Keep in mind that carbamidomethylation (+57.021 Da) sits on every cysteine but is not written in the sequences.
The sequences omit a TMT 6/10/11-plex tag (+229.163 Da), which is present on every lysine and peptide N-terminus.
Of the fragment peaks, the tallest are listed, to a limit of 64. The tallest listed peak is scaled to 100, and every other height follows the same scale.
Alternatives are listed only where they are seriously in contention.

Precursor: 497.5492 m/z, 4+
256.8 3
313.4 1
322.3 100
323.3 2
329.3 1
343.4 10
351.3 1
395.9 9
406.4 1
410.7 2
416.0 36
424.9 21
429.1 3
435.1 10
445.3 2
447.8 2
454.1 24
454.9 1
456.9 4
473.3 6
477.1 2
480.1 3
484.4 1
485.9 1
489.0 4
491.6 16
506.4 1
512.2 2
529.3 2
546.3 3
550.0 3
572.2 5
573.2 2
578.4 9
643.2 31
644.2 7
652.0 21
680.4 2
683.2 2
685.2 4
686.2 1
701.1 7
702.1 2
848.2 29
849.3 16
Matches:
1. TQLIFGSVTNIHAK, probability 99%
Theoretical neutral mass: 1986.1668 Da
Species: Mus musculus
Observed mass: 1986.168 Da
Order not fixed by the main ion series: T1-L3, T9-K14
Annotated peaks: 456.9 (y6²⁺) | 550.0 (y8²⁺) | 578.4 (y9²⁺) | 652.0 (y10²⁺) | 435.1 (y10³⁺) | 572.2 (b3) | 343.4 (b4²⁺) | 489.0 (b7²⁺) | 529.3 (b8-H2O²⁺) | 573.2 (b3 iso1)

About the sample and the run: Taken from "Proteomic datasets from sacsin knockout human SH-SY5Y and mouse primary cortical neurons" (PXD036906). The sample is from Mus musculus. Peptides were generated by digestion with trypsin. MS2 fragmentation method: CID. Fragment m/z values are accurate only to about 0.5.